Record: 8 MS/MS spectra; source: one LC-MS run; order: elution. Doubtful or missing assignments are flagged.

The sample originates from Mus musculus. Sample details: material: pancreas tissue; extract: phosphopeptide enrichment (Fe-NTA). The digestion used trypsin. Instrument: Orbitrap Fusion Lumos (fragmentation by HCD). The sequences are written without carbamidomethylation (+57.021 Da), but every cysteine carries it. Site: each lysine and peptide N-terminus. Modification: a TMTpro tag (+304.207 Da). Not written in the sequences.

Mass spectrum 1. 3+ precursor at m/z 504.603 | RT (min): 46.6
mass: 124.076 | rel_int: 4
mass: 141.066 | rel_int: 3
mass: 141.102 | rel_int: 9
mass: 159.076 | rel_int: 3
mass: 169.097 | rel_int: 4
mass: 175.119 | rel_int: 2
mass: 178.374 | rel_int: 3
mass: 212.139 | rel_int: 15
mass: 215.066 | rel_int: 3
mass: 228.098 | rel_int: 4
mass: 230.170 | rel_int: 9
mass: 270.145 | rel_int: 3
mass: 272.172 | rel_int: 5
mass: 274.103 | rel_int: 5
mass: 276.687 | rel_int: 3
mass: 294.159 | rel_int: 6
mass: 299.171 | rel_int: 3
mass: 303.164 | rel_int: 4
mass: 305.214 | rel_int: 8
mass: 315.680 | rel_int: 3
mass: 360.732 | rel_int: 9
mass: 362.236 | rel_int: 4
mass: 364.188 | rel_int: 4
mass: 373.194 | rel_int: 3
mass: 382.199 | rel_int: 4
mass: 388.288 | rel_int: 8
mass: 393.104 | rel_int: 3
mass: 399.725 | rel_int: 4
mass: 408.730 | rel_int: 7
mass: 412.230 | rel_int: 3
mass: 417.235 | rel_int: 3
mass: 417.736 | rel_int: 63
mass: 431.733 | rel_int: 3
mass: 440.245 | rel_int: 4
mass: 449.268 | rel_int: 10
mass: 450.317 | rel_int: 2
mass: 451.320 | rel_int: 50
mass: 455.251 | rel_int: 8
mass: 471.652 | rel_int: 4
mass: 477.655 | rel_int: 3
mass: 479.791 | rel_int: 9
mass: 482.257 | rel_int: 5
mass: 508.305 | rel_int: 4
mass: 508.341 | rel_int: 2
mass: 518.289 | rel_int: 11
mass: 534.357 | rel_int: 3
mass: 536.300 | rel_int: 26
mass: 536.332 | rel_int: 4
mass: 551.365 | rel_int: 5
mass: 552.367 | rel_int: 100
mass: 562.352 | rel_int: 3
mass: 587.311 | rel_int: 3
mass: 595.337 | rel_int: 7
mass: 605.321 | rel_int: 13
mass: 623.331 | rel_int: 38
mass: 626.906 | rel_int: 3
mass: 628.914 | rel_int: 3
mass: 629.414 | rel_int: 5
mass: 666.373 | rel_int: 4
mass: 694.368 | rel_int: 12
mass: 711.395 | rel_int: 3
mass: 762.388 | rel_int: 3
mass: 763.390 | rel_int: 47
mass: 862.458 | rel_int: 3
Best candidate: GSSSAS[+79.9663]VTK
Confidence: 99%
Formula: C48[13C]14H109N12[15N]4O24P | Calculated monoisotopic mass: 1510.7889 Da | Bonds covered: 7 of 8
Fragment ions: y1 = 451.320; y2 = 552.367; y2^2+ = 276.687; b1 = 362.236; b2 = 449.268; b3 = 536.300; b4 = 623.331; b5 = 694.368; y2-18 = 534.357; y4-98^2+ = 360.732; b3-18 = 518.289; b4-18 = 605.321; b6-98 = 763.390; b7-98 = 862.458; a3 = 508.305; a4 = 595.337; a5 = 666.373; int SA-18 = 141.066; int SA = 159.076; whole tag = 305.214

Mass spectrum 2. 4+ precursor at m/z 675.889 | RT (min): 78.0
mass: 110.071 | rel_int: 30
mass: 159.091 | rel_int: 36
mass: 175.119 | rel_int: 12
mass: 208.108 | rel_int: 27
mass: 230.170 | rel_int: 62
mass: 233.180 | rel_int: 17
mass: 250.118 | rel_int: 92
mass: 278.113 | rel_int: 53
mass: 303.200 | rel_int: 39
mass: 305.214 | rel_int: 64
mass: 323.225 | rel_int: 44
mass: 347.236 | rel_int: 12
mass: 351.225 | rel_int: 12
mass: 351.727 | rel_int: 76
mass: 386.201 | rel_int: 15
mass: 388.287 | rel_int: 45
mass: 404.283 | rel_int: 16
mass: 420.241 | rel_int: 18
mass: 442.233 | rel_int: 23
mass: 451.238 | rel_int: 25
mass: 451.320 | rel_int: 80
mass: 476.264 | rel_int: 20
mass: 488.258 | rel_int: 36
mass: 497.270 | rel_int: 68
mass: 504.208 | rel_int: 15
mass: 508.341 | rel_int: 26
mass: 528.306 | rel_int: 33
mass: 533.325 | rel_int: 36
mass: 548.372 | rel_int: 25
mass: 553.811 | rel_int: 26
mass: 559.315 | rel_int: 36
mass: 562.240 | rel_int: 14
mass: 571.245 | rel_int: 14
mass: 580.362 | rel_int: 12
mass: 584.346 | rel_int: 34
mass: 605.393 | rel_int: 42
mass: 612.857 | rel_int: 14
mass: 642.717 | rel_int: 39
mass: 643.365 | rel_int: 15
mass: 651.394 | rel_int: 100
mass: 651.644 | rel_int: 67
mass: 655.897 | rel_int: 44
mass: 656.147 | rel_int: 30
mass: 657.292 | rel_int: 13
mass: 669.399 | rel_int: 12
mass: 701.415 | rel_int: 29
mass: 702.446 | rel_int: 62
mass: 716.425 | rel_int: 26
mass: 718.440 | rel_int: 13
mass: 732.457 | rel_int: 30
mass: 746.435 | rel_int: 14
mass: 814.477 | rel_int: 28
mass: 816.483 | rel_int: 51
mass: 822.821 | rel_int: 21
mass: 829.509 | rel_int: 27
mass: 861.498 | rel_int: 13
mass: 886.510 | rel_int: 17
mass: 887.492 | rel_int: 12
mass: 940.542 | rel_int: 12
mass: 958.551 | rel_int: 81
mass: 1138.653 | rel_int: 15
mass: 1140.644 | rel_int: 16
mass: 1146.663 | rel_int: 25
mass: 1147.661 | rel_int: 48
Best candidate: DKVTDGISKS[+79.9663]PEK
Confidence: 85%
Could also be: DKVTDGIS[+79.9663]KSPEK, 5%
The peaks do not settle the modification site.
Formula: C91[13C]28H203N20[15N]8O38P | Calculated monoisotopic mass: 2699.5253 Da | Bonds covered: 6 of 12
Fragment ions (best match): y1 = 451.320; y2 = 580.362; b1 = 420.241; b5^2+ = 584.346; b6^2+ = 612.857; b7^2+ = 669.399; y4-98 = 746.435; y8-98^2+ = 718.440; parent-98^4+ = 651.394; whole tag = 305.214; parent-98^4+ iso1 = 651.644

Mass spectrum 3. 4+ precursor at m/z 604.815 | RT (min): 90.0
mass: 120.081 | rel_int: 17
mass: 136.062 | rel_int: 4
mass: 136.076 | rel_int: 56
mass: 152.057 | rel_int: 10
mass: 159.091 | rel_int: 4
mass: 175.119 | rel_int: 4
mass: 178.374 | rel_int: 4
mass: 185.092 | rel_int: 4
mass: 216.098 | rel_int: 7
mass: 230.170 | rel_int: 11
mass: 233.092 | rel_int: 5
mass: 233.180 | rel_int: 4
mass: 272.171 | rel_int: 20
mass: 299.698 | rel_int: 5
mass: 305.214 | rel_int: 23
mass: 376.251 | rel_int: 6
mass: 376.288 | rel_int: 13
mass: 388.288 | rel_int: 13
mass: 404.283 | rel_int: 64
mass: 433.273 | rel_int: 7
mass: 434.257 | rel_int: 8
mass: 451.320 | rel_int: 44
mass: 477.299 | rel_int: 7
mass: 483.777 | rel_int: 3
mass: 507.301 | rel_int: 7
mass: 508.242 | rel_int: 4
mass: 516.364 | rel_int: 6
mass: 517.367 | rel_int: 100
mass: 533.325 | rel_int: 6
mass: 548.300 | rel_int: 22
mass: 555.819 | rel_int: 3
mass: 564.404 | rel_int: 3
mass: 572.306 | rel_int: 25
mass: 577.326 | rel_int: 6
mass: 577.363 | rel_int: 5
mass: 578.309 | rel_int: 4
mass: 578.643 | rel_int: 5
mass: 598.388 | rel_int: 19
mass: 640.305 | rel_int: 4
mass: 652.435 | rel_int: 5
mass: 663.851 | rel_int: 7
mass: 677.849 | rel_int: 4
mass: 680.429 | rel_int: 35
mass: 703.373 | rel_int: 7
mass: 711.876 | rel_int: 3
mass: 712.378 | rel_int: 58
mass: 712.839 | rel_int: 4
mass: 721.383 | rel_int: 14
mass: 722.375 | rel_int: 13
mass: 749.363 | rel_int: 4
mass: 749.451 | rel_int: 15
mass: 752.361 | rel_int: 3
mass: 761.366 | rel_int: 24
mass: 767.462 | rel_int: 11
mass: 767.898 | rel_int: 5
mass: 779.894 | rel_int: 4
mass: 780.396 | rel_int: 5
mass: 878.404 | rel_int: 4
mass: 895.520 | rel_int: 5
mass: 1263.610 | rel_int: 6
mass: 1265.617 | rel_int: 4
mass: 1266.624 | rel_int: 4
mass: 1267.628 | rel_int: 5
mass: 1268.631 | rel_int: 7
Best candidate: VIYSQPSTRS[+79.9663]EGEFK
Confidence: 55%
Could also be: VIYSQPS[+79.9663]TRSEGEFK, 25%; VIYSQPST[+79.9663]RSEGEFK, 20%
The peaks do not settle the modification site.
Fragment ions (best match): y1 = 451.320; y2 = 598.388; y2^2+ = 299.698; y9^2+ = 712.839; y10^2+ = 761.366; b1 = 404.283; b2 = 517.367; b3 = 680.429; b4 = 767.462; b5 = 895.520; y9-98^2+ = 663.851; y10-98^2+ = 712.378; y10-18^2+ = 752.361; b4-18 = 749.451; a1 = 376.288; a3 = 652.435; int PS = 185.092; int SQ = 216.098; Imm-F = 120.081; Imm-Y = 136.076; whole tag = 305.214

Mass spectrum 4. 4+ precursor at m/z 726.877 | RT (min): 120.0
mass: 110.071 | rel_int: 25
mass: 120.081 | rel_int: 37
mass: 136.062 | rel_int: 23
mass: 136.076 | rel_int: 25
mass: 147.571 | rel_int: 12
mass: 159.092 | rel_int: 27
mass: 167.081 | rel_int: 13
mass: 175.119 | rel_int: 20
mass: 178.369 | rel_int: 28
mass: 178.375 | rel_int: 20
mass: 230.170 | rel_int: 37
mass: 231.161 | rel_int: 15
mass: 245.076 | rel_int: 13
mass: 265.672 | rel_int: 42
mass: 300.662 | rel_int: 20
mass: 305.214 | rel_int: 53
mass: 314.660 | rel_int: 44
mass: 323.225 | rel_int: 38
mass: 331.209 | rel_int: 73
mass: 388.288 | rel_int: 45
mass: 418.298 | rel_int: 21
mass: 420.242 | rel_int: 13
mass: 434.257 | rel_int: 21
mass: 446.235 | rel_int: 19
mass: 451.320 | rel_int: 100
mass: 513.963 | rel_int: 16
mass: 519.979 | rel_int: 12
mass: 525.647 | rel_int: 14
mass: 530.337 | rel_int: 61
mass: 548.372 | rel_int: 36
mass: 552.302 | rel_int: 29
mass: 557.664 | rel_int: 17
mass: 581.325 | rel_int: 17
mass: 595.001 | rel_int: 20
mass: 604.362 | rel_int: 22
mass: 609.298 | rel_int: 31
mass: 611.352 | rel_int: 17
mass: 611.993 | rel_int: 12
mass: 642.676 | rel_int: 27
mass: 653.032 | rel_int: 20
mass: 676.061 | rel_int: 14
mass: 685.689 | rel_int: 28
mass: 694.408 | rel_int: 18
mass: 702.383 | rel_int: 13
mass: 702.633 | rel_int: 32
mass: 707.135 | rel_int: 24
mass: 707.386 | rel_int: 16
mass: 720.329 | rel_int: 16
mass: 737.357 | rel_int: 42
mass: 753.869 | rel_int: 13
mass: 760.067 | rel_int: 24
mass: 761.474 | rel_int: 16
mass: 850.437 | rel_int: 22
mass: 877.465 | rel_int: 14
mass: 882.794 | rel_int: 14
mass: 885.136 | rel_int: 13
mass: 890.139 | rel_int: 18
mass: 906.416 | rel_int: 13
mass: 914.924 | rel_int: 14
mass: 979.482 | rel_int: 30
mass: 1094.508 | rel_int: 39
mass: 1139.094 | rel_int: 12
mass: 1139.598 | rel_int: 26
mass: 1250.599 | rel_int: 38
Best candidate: RS[+79.9663]PPKWVDGVDEIQYDVGR
Confidence: 99%
Formula: C114[13C]14H201N30[15N]4O40P | Calculated monoisotopic mass: 2903.4828 Da | Bonds covered: 12 of 18
Fragment ions: y1 = 175.119; y3 = 331.209; y4 = 446.235; y5 = 609.298; y6 = 737.357; y7 = 850.437; y8 = 979.482; y9 = 1094.508; y11 = 1250.599; y17^2+ = 1139.094; b1^2+ = 231.161; b2^2+ = 314.660; b7^3+ = 513.963; b8^3+ = 552.302; b11^3+ = 642.676; b12^3+ = 685.689; y6-17 = 720.329; b2-98 = 530.337; b2-98^2+ = 265.672; b14-18^2+ = 1139.598; parent-98^4+ = 702.383; int DE = 245.076; Imm-Y = 136.076; Imm-W = 159.092; whole tag = 305.214; parent-98^4+ iso1 = 702.633

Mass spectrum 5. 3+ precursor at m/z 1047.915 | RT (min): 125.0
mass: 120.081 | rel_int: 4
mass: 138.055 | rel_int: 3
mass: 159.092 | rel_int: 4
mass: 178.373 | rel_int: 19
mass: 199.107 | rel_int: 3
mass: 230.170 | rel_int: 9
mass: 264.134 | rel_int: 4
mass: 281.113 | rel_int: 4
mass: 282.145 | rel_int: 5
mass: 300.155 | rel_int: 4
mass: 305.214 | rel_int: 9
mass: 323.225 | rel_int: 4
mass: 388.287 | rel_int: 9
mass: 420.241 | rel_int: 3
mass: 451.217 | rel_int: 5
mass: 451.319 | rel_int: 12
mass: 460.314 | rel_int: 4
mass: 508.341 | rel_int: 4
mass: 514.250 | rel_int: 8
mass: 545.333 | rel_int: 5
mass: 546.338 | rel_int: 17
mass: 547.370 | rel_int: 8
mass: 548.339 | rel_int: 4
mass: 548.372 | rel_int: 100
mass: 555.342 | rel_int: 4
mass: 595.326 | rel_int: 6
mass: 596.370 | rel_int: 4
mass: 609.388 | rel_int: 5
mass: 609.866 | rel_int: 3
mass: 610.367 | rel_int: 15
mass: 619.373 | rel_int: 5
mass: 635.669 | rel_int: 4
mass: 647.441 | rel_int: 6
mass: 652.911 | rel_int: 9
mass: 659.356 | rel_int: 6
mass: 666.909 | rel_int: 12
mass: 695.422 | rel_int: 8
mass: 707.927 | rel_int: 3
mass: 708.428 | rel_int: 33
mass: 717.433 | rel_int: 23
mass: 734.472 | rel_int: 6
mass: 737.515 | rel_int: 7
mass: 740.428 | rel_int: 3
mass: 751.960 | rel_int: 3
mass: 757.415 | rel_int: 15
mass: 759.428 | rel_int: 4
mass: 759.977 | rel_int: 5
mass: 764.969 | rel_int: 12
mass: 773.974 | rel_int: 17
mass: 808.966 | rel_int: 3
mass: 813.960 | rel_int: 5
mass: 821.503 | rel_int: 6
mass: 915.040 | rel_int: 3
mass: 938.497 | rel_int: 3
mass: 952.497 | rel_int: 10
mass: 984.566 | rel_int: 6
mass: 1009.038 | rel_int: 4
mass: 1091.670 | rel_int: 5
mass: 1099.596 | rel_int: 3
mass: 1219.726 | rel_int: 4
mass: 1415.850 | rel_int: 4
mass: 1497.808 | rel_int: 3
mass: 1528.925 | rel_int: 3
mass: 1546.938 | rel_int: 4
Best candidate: KLS[+79.9663]GDQITLPTTVDYSSVPK
Confidence: 99%
Formula: C119[13C]21H233N26[15N]6O45P | Calculated monoisotopic mass: 3140.7192 Da | Bonds covered: 11 of 19
Fragment ions: y1 = 451.319; y2 = 548.372; y3 = 647.441; y4 = 734.472; y5 = 821.503; y6 = 984.566; y7 = 1099.596; y11 = 1497.808; b1 = 737.515; b5^2+ = 595.326; b6^2+ = 659.356; b3-98^2+ = 460.314; b5-98 = 1091.670; b5-98^2+ = 546.338; b6-98 = 1219.726; b6-98^2+ = 610.367; b7-98^2+ = 666.909; b8-18^2+ = 757.415; b9-98 = 1546.938; b9-98^2+ = 773.974; b9-18^2+ = 813.960; int PT = 199.107; int PTT-18 = 282.145; int PTT = 300.155; int PTTVD = 514.250; whole tag = 305.214

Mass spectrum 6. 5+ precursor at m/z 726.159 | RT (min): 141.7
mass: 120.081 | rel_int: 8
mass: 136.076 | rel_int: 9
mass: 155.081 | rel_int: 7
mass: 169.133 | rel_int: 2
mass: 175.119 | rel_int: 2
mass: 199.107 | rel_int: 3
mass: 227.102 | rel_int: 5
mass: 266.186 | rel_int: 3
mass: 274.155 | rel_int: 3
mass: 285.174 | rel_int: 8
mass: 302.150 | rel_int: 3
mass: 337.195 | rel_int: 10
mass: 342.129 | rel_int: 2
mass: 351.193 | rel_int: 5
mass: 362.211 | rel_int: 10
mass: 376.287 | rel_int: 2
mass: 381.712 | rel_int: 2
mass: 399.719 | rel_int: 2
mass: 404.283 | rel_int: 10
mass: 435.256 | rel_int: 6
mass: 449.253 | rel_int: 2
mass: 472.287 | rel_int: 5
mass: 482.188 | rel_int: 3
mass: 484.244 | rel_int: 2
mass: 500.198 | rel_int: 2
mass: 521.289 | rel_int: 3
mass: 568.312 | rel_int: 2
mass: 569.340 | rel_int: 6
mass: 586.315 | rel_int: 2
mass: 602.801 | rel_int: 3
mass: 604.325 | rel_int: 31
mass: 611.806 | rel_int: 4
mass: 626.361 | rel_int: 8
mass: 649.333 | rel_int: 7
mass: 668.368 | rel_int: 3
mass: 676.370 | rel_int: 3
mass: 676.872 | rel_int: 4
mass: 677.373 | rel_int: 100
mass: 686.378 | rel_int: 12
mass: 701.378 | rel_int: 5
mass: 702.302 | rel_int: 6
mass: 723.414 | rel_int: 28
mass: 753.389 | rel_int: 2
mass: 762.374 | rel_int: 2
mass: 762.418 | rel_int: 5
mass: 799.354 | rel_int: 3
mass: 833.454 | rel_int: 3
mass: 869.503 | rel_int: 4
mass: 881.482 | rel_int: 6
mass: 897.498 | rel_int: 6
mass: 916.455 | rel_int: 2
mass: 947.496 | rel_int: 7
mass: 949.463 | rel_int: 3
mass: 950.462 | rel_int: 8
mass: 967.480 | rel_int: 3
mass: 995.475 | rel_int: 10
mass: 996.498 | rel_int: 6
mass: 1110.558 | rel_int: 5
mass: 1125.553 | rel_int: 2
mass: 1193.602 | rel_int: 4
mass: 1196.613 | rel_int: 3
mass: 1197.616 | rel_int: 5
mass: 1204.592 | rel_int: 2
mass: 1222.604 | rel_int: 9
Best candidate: SET[+79.9663]PPVPPPPPYLANYPGFPENGTPGPPISR
Confidence: 85%
Formula: C159[13C]7H246N37[15N]2O50P | Calculated monoisotopic mass: 3625.7819 Da | Bonds covered: 10 of 30
Fragment ions: y1 = 175.119; y4 = 472.287; y5 = 569.340; y5^2+ = 285.174; y6 = 626.361; y7 = 723.414; y7^2+ = 362.211; y9 = 881.482; b2 = 521.289; b3 = 702.302; b4 = 799.354; b6 = 995.475; y12-17 = 1204.592; y12-17^2+ = 602.801; b3-98 = 604.325; b4-98 = 701.378; b6-98 = 897.498; a6 = 967.480; int PGF = 302.150; int PPPYL = 568.312; int PPPPPY = 649.333; Imm-F = 120.081; Imm-Y = 136.076

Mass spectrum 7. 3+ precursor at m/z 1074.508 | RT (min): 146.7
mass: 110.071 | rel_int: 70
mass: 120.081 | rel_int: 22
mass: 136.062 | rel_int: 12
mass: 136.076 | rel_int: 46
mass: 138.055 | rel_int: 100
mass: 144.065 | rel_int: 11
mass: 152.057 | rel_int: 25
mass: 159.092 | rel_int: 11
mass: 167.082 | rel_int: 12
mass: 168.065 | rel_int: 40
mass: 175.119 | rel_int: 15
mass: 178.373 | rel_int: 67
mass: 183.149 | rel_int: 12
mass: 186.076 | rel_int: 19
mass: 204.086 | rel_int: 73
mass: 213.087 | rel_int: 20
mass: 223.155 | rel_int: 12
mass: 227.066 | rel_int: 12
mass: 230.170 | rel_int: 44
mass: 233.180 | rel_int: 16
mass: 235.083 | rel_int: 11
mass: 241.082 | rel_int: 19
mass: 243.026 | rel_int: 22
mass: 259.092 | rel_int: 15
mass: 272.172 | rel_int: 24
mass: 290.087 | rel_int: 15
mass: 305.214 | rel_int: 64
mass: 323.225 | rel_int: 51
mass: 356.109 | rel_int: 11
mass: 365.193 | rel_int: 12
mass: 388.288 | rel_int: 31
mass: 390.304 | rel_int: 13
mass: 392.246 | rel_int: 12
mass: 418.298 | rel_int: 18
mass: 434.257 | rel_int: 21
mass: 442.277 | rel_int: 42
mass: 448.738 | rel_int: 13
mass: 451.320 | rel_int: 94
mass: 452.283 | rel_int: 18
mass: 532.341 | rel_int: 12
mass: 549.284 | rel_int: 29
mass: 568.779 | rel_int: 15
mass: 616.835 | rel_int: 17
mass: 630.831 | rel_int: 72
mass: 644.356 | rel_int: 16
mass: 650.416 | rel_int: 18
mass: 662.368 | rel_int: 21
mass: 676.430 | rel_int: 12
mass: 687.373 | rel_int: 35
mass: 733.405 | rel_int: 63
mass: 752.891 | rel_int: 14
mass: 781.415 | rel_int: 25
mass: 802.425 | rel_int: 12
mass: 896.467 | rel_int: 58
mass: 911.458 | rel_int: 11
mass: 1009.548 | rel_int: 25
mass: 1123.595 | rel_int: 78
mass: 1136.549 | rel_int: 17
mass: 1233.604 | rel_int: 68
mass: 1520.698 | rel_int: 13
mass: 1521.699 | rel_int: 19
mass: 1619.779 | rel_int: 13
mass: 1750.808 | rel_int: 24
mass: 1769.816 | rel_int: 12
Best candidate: EDLAYLNHIMVSMS[+79.9663]PPEEHAMPIGR
Confidence: 95%
Formula: C131[13C]7H219N34[15N]2O44PS3 | Calculated monoisotopic mass: 3220.5081 Da | Bonds covered: 18 of 24
Fragment ions: y1 = 175.119; y4 = 442.277; y6 = 644.356; y7 = 781.415; y10 = 1136.549; y10^2+ = 568.779; y11 = 1233.604; b1 = 434.257; b2 = 549.284; b3 = 662.368; b4 = 733.405; b5 = 896.467; b6 = 1009.548; b7 = 1123.595; b8^2+ = 630.831; b9^2+ = 687.373; b10^2+ = 752.891; b11^2+ = 802.425; b13^2+ = 911.458; y14-98 = 1520.698; y15-98 = 1619.779; y16-98 = 1750.808; int EE-18 = 241.082; int EE = 259.092; int LNH = 365.193; Imm-H = 110.071; Imm-Y = 136.076; whole tag = 305.214; y14-98 iso1 = 1521.699

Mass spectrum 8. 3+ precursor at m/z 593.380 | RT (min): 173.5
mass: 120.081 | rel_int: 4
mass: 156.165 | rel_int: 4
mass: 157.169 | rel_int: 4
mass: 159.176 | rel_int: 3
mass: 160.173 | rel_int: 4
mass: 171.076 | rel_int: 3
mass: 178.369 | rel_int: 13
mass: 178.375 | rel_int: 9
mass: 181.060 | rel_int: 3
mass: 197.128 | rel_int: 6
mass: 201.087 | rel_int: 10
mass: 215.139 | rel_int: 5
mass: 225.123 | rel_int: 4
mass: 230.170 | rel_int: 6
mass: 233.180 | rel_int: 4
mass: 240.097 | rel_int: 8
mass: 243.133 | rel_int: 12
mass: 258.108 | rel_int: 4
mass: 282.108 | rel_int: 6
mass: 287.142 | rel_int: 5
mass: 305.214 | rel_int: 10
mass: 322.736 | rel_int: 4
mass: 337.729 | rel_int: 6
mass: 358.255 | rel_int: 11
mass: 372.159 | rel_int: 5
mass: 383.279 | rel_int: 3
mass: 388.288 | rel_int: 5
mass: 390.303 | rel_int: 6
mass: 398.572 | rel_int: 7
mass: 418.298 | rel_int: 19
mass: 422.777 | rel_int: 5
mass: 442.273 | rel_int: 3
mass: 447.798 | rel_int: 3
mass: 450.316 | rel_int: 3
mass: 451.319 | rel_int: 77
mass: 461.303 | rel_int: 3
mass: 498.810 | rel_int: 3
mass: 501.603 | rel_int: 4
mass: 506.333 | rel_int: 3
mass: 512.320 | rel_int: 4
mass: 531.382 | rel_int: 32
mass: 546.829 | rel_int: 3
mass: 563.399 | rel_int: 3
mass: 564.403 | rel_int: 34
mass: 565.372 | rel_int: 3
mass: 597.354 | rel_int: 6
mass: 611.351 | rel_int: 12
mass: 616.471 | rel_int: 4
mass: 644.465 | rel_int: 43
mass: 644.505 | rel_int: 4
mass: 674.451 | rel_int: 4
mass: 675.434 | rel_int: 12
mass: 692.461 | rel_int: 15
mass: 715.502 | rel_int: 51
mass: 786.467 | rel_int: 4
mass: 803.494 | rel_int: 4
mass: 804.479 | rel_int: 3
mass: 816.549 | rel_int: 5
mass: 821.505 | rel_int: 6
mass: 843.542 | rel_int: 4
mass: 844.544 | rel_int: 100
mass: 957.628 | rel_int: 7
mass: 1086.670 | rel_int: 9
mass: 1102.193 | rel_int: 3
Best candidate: ILLAELEQLK
Confidence: 99%
Formula: C70[13C]14H146N14[15N]4O22 | Calculated monoisotopic mass: 1777.1210 Da | Bonds covered: 9 of 9
Fragment ions: y1 = 451.319; y2 = 564.403; y3 = 692.461; y4 = 821.505; b1 = 418.298; b2 = 531.382; b3 = 644.465; b4 = 715.502; b5 = 844.544; b6 = 957.628; b7 = 1086.670; y3-18 = 674.451; y3-17 = 675.434; y4-18 = 803.494; y4-17 = 804.479; a1 = 390.303; a3 = 616.471; a5 = 816.549; int AE = 201.087; int EL-28 = 215.139; int EL-18 = 225.123; int EQ-18 = 240.097; int EL = 243.133; int EQ = 258.108; whole tag = 305.214